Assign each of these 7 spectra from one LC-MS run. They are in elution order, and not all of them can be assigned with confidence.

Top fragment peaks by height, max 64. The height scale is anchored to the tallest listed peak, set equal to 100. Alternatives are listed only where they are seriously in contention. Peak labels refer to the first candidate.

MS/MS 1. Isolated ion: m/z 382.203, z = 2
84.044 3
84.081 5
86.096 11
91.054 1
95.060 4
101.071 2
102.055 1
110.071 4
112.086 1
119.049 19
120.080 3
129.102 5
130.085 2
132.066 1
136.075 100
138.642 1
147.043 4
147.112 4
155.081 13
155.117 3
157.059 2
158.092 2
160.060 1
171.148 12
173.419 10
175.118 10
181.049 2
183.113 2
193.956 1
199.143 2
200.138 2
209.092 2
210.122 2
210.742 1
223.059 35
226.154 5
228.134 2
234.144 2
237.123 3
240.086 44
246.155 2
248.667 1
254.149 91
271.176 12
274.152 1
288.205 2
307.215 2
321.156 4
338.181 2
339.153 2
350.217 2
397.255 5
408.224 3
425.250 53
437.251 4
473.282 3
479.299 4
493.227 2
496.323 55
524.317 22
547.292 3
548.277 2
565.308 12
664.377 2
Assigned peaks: no ion series assigned
Best match: no confident match

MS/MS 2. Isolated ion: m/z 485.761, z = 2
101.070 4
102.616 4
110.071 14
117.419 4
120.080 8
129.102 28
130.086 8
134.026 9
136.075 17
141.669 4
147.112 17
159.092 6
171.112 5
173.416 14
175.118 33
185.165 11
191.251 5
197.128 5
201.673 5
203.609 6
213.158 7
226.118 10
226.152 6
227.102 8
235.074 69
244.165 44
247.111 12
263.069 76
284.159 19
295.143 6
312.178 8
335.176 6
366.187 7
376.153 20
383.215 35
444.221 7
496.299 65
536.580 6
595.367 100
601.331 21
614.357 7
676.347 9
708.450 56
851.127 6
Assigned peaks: y1 +R 175.118, y2 +H 312.178, y3 +A 383.215, y4 +I 496.299, y5 +V 595.367, y6 +I 708.450, b2 +TC[+58.0055] 263.069, b3 +I 376.153, y3-NH3 366.187, a2 235.074, int(IV-CO) 185.165, int(IV) 213.158, immonium H 110.071
Best match: TC[+58.0055]IVIAHR (prob. 0.90)

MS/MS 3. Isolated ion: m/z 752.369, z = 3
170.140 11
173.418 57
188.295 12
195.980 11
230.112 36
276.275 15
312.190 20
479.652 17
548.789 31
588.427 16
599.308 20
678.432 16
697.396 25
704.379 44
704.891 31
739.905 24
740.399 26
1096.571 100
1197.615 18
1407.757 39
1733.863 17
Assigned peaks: y6 697.396, y10 1096.571, y10^2+ 548.789, y11 +T 1197.615, y11^2+ 599.308, y13 +PL 1407.757, y13^2+ 704.379, y14^2+ +A 739.905, b2 +TQ 230.112, int(PLT) 312.190
Best match: TQESC[+58.0055]GIAPLTPSQSPKPEAR (prob. 0.90)

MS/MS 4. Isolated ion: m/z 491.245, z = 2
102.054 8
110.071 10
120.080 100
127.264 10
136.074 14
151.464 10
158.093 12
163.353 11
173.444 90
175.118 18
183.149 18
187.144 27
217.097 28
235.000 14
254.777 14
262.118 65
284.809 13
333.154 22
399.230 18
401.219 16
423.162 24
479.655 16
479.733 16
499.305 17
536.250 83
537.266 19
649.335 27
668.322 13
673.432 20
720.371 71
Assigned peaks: y1 +R 175.118, y3 +C[+58.0055]S 423.162, y4 +L 536.250, y5 +I 649.335, y6 +A 720.371, b2 +FN 262.118, b3 +A 333.154, y1-NH3 158.093, immonium F 120.080
Best match: FNAILC[+58.0055]SR (prob. 0.90)

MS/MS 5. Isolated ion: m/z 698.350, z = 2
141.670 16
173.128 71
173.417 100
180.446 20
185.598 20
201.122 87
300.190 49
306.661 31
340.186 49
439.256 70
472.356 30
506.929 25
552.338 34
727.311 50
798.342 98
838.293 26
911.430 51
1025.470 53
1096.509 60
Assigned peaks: y6 727.311, y7 +A 798.342, y8 +L 911.430, y9 +N 1025.470, y10 +A 1096.509, b2 +SL 201.122, b3 +V 300.190, a2 173.128
Best match: SLVANLAAANC[+58.0055]YK (prob. 0.90)

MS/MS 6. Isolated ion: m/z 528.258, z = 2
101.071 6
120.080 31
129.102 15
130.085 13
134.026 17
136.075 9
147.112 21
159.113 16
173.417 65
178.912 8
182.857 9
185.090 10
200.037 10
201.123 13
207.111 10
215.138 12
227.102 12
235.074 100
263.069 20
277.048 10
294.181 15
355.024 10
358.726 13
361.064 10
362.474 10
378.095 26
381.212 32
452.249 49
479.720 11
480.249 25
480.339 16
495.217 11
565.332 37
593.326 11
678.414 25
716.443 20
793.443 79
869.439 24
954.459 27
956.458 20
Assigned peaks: y1 +K 147.112, y2 +F 294.181, y3 +S 381.212, y4 +A 452.249, y5 +L 565.332, y6 +L 678.414, y7 +D 793.443, y8 +C[+58.0055] 954.459, b2 +TC[+58.0055] 263.069, b3 +D 378.095, y1-H2O 129.102, y1-NH3 130.085, a2 235.074, int(C[+58.0055]D) 277.048, immonium F 120.080
Best match: TC[+58.0055]DLLASFK (prob. 0.90)

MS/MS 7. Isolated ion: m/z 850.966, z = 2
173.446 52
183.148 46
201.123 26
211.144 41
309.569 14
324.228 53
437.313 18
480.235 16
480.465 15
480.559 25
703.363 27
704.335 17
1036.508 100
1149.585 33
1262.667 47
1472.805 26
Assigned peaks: y6 703.363, y8 +WF 1036.508, y9 +I 1149.585, y10 +L 1262.667, y12 +PI 1472.805, a2 201.123, int(PI-CO) 183.148, int(PI) 211.144, int(PIL) 324.228, int(PILI) 437.313
Best match: EVPILIWFLEQEGK (prob. 0.90)
Order taken from the database: E1-V2, P3-I4, W7-F8, L9-K14

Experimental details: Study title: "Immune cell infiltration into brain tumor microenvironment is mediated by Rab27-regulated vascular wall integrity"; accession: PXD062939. The sample derives from Mus musculus. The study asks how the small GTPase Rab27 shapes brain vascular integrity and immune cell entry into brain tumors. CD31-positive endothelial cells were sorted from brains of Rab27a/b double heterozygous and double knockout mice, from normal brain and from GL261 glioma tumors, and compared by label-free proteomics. Protein digestion was performed with trypsin. The measurements were made on Orbitrap Fusion.